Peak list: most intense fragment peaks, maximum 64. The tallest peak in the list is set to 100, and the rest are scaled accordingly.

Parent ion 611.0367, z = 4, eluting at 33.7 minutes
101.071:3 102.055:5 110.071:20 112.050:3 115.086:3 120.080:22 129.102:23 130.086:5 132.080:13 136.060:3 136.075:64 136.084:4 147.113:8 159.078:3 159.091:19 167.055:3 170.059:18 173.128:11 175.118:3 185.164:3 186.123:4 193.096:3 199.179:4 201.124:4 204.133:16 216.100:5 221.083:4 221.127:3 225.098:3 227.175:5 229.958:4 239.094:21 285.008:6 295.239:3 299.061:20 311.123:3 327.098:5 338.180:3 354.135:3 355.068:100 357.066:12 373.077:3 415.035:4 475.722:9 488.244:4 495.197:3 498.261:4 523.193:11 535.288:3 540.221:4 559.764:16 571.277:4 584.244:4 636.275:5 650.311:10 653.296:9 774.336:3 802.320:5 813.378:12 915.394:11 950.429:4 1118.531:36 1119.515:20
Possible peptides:
1. WESHIYSGYTVPAHYDSMIGK | probable, 90%
Monoisotopic mass: 2440.1158 Da
Precursor mass error: +0.8 ppm
Intensity explained: 49%
Cleavages seen: 9 of 20
Order not shown by the fragments: W1-H4, Y6-V11, P12-A13, S17-I19
Annotation:
m/z 147.113: y1
m/z 204.133: y2
m/z 535.288: y5
m/z 650.311: y6
m/z 813.378: y7
m/z 950.429: y8
m/z 475.722: y8++
m/z 1118.531: y10
m/z 559.764: y10++
m/z 540.221: b4
m/z 653.296: b5
m/z 636.275: b16+++
m/z 1119.515: b19++
m/z 129.102: y1-H2O
m/z 130.086: y1-NH3
m/z 186.123: y2-H2O
m/z 173.128: internal TV-CO
m/z 201.124: internal TV
m/z 225.098: internal SH
m/z 338.180: internal SHI
m/z 584.244: internal PAHYD
m/z 102.055: Imm-E
m/z 110.071: Imm-H
m/z 136.075: Imm-Y
m/z 159.091: Imm-W

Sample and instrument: The biological material was derived from Vibrio cholerae O1 biovar El Tor str. N16961. Digestion was done with trypsin. Instrument: Q Exactive Plus; fragmentation: HCD.